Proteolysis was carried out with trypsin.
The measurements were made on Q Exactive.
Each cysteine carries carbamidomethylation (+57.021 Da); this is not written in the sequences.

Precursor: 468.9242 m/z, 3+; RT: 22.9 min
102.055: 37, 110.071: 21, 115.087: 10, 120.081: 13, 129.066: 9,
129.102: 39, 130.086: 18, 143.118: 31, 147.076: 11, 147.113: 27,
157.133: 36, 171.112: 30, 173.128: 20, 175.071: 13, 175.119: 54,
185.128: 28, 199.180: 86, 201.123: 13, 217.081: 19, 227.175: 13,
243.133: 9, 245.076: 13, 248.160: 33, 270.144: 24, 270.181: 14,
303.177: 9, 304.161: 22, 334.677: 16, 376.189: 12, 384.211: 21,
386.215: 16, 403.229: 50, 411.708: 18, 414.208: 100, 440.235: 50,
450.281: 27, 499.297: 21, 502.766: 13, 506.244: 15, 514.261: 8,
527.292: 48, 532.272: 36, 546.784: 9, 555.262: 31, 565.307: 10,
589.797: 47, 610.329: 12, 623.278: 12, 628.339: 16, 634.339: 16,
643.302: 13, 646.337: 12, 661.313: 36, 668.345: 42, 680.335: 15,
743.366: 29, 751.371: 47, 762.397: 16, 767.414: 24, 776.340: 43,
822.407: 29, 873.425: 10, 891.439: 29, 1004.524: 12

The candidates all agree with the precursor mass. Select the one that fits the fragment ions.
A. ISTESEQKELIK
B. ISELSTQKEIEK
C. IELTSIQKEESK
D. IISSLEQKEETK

D, IISSLEQKEETK. b and y ions matched to peaks: 3 for A, 4 for B, 3 for C and 11 for D.

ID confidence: high, 99%
What each peak is: imm E at 102.055, y(1)-H2O at 129.102, y(1)-NH3 at 130.086, y(1) at 147.113, a(2) at 199.180, b(2) at 227.175, y(2) at 248.160, y(8)^2 at 502.766, y(4) at 506.244, y(10)^2 at 589.797, y(5) at 634.339, y(11)^2 at 646.337, y(6) at 762.397, y(7)-H2O at 873.425, y(7) at 891.439, y(8) at 1004.524
Probably co-isolated: RAGELTDEEVER/3 at m/z 468.56, with y(1) at 175.119, y(2) at 304.161, y(3) at 403.229, b(4) at 414.208, b(5) at 527.292, y(4) at 532.272, b(6) at 628.339, y(5) at 661.313, b(7) at 743.366, y(6) at 776.340